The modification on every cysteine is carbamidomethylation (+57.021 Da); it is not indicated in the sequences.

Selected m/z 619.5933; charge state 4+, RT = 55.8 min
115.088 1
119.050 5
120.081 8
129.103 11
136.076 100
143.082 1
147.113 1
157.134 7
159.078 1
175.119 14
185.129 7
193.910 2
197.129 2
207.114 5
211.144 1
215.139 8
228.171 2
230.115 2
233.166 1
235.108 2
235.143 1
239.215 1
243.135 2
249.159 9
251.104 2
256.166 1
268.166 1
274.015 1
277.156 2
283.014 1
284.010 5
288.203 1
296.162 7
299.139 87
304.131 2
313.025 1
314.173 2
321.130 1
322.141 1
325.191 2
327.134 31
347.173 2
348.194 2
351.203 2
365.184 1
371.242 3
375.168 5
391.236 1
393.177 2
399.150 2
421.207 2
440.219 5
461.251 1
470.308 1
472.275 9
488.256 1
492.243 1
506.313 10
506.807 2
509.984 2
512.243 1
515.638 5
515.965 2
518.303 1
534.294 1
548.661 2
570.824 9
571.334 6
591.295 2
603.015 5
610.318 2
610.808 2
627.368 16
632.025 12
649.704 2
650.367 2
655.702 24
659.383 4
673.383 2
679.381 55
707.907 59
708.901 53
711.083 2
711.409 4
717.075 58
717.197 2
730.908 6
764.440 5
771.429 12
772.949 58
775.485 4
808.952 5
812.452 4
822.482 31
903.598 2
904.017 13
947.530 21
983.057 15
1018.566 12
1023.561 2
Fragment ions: [(175.119, "y1"), (371.242, "y3"), (470.308, "y4"), (506.313, "y10++"), (570.824, "y11++"), (627.368, "y12++"), (708.901, "y13++"), (772.949, "y14++"), (515.638, "y14+++"), (822.482, "y15++"), (548.661, "y15+++"), (904.017, "y16++"), (603.015, "y16+++"), (947.530, "y17++"), (632.025, "y17+++"), (983.057, "y18++"), (655.702, "y18+++"), (1018.566, "y19++"), (679.381, "y19+++"), (717.075, "y20+++"), (771.429, "y21+++"), (327.134, "b2"), (440.219, "b3"), (764.440, "y14-NH3++"), (299.139, "a2"), (115.088, "int. AA-CO"), (143.082, "int. AA"), (157.134, "int. IA-CO"), (159.078, "int. AS"), (185.129, "int. IA"), (197.129, "int. VP"), (215.139, "int. LE-CO"), (228.171, "int. VK"), (230.115, "int. AAS"), (243.135, "int. LE"), (249.159, "int. YI-CO"), (251.104, "int. SY"), (256.166, "int. IAA"), (277.156, "int. YI"), (304.131, "int. ASY-H2O"), (322.141, "int. ASY"), (348.194, "int. YIA"), (391.236, "int. YVK"), (393.177, "int. AASY"), (421.207, "int. ASYV"), (534.294, "int. KYLE"), (136.076, "Imm-Y")]
Candidate: YYIAASYVKYLESAGARVVPVR (very strong)
Monoisotopic mass: 2474.3322 Da
Precursor mass error: +4.8 ppm
Protein match: Gamma-glutamyl hydrolase (GGH, Q92820)
Organism: Homo sapiens
Precursor neutral mass: 2474.344 Da

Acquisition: The sample was sourced from Homo sapiens. Peptides were generated by digestion with trypsin. The technique used to fragment the peptides was HCD.